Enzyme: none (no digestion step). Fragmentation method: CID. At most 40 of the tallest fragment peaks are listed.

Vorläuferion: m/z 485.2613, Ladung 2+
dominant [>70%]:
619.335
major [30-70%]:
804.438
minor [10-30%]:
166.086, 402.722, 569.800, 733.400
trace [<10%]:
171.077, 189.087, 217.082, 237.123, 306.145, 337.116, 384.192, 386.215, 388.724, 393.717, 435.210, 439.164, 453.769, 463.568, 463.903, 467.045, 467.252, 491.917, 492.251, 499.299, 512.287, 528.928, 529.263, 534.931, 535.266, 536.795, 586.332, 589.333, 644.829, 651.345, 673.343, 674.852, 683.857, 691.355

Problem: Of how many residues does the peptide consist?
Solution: The peptide is 9 residues long.

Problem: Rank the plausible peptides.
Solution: SRAALSFAF
Estimated confidence: near certain, 99%

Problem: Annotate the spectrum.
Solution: 166.086: y1, 237.123: y2, 384.192: y3, 386.215: b4, 499.299: b5, 586.332: b6, 733.400: b7, 804.438: b8, 402.722: b8^2, 393.717: b8-H2O^2, 306.145: internal SFA

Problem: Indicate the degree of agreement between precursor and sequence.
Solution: That is an error of +0.1 ppm, since the calculated m/z is 485.2613.

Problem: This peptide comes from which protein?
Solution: E3 ubiquitin-protein ligase HERC2 (HERC2, O95714), residues 197 to 205.